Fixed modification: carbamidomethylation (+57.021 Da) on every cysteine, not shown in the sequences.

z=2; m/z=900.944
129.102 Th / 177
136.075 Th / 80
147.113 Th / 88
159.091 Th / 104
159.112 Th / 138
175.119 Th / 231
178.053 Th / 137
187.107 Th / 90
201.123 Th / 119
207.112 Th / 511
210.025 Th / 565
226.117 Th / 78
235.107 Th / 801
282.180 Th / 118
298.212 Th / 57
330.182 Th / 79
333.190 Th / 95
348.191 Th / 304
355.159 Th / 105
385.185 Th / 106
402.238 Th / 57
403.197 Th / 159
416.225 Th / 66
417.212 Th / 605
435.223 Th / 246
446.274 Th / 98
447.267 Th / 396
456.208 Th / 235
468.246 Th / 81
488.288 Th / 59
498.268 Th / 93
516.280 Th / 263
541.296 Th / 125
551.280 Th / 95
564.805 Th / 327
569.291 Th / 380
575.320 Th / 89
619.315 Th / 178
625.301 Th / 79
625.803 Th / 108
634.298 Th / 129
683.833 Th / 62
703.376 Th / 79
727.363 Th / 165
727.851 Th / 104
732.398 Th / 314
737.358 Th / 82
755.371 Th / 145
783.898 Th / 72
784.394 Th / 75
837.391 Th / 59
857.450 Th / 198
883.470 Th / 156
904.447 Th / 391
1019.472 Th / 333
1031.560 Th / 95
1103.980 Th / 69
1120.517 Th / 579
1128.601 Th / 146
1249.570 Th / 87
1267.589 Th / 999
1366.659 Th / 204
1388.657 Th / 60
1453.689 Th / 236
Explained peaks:
1267.59	y12
235.11	b2
417.21	b4-H2O
1120.52	y11
207.11	a2
447.27	y4
904.45	y9
1019.47	y10
732.40	y7
348.19	b3
516.28	b5-H2O
435.22	b4
1453.69	y14
175.12	y1
1366.66	y13
619.32	y6
159.11	int SV-CO
634.30	y12^2+
201.12	int LS
187.11	int SV
1249.57	y12-H2O
330.18	b3-H2O
784.39	y15^2+ iso1
783.90	y15^2+
683.83	y13^2+
Peptide matches: {"SFLSVFTDGDLGDSGKR": "99%"}
Calculated mass: 1799.8690 Da
Matched intensity: 59%
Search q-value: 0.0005
Peptide ends: one end was not made by the enzyme

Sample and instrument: The study's record names Homo sapiens and Mus musculus. The proteins were cleaved with trypsin. Instrument used: Q Exactive.